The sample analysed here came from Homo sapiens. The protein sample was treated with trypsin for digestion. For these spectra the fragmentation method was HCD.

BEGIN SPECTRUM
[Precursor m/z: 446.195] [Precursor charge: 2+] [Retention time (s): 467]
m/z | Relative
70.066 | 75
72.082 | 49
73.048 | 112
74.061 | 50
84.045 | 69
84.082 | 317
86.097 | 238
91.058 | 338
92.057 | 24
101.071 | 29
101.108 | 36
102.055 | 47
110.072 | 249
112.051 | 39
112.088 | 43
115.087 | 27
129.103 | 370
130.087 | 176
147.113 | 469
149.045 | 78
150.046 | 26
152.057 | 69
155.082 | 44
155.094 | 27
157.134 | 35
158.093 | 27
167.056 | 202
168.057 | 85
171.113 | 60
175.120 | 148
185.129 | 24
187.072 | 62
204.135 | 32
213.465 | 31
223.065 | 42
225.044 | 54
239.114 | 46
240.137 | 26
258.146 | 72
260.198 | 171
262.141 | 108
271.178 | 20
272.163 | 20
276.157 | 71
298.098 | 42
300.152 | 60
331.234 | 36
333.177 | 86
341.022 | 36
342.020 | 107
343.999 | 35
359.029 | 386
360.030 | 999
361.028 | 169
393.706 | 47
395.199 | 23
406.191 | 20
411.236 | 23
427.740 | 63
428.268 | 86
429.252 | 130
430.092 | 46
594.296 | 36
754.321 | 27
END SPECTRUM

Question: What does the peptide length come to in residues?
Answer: Length: 7 residues.

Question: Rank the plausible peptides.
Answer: HC[Carbamidomethyl]LSC[Carbamidomethyl]SK - 90%

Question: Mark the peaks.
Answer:
  147.113 y1
  129.103 y1-18
  84.082 immonium K-17
  110.072 immonium H
  86.097 immonium L/I
  130.087 y1-17
  298.098 b2
  101.108 immonium K
  594.296 y5
  754.321 y6

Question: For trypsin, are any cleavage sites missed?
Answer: It has none.

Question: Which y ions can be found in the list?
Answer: y1, y5 and y6.